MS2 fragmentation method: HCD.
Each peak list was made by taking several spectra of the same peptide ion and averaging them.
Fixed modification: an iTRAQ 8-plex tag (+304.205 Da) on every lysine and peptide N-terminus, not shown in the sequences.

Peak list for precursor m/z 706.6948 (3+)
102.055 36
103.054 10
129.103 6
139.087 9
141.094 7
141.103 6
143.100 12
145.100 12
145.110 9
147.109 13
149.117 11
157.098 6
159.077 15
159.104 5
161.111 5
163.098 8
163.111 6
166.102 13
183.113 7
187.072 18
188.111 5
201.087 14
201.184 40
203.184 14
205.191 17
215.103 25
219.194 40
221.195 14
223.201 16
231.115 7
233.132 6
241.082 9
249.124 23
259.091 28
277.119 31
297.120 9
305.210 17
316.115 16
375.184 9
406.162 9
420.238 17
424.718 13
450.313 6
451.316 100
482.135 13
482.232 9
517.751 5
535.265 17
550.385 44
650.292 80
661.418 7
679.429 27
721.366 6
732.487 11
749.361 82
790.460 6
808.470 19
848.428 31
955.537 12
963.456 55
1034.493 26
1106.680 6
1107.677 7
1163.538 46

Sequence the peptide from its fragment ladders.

Taking the precursor at m/z 706.6948 with its charge of 3+, we get a neutral mass of 2117.063 Da.

The y-ion series, read from the C-terminus, with a start of 19.018 (water plus a proton):
y1 451.316: +432.298 = K(+304.21)
y2 550.385: +99.069 = V
y3 679.429: +129.044 = E
y4 808.470: +129.041 = E
y5 955.537: +147.067 = F
Intact peptide (MH+) less the final y ion: 1162.53 = a gap, not read here

With a proton (1.007) as the starting point, the b ladder from the N-terminus reads:
b1 420.238: +419.231 = D with the terminal +304.21
b2 535.265: +115.027 = D
b3 650.292: +115.027 = D
b4 749.361: +99.069 = V
b5 848.428: +99.067 = V
b6 963.456: +115.028 = D
b7 1034.493: +71.037 = A
b8 1163.538: +129.045 = E

The spectrum matches DDDVVDAEFEEVK, whose calculated mass is 2117.063 Da.

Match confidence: confident, 99%
Explained peaks: y1 = 451.316, b4 = 749.361, b3 = 650.292, b6 = 963.456, b8 = 1163.538, y2 = 550.385, immonium E = 102.055, internal EF = 277.119, b5 = 848.428, internal EE = 259.091, y3 = 679.429, b7 = 1034.493, internal DV = 215.103, internal EF-CO = 249.124, y4 = 808.470, internal DA = 187.072, b2 = 535.265, intact tag = 305.210, b1 = 420.238, internal DAE = 316.115, internal DA-CO = 159.077, internal AE = 201.087, y5 = 955.537, internal EFE = 406.162, internal EE-H2O = 241.082, y3-H2O = 661.418, a4 = 721.366, y4-H2O = 790.460